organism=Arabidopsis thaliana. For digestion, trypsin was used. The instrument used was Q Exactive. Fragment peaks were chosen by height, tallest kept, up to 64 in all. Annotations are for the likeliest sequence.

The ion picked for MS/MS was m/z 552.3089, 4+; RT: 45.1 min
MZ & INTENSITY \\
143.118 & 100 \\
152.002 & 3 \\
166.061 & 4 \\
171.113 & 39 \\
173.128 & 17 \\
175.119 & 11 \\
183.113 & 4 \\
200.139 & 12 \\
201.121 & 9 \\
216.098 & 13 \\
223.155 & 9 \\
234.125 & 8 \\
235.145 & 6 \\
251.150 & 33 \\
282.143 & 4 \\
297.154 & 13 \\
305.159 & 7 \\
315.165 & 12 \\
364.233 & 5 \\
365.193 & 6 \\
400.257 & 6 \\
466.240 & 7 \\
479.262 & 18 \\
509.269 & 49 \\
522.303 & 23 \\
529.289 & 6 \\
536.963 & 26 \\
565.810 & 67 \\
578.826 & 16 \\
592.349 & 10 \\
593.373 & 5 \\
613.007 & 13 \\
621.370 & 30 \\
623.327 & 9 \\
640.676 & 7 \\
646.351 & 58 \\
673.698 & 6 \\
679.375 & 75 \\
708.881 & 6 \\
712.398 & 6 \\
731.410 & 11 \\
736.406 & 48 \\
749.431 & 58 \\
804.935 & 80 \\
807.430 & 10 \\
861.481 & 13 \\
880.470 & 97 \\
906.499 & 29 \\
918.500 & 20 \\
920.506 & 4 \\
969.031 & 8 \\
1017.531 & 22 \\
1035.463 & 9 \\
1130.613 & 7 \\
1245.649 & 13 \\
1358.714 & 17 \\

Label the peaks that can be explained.
y1 +R at 175.119, y4 +SLF at 522.303, y5 +V at 621.370, y6 +Q at 749.431, y7 +M at 880.470, y8 +H at 1017.531, y8++ at 509.269, y9 +L at 1130.613, y9++ at 565.810, y10 +D at 1245.649, y10++ at 623.327, y11 +L at 1358.714, y12++ +L at 736.406, y13++ +H at 804.935, y13+++ at 536.963, y14++ +L at 861.481, y15++ +N at 918.500, y16++ +T at 969.031, y16+++ at 646.351, y17+++ +V at 679.375, y18+++ +V at 712.398, b2 +AV at 171.113, b14+++ at 529.289, y2-NH3 at 305.159, a2 at 143.118, internal-VT-CO at 173.128, internal-VT-H2O at 183.113, internal-VT at 201.121, internal-TN at 216.098, internal-LH-CO at 223.155, internal-LH at 251.150, internal-VTN-H2O at 297.154, internal-VTN at 315.165, internal-LHL at 364.233, internal-NLH at 365.193, internal-TNLH at 466.240, internal-HLLD at 479.262

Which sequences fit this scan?
AVVTNLHLLDLHMQVSLFR
Assignment confidence: 99%

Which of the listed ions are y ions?
y1, y4, y5, y6, y7, y8, y9, y10, y11, y12, y13, y14, y15, y16, y17 and y18.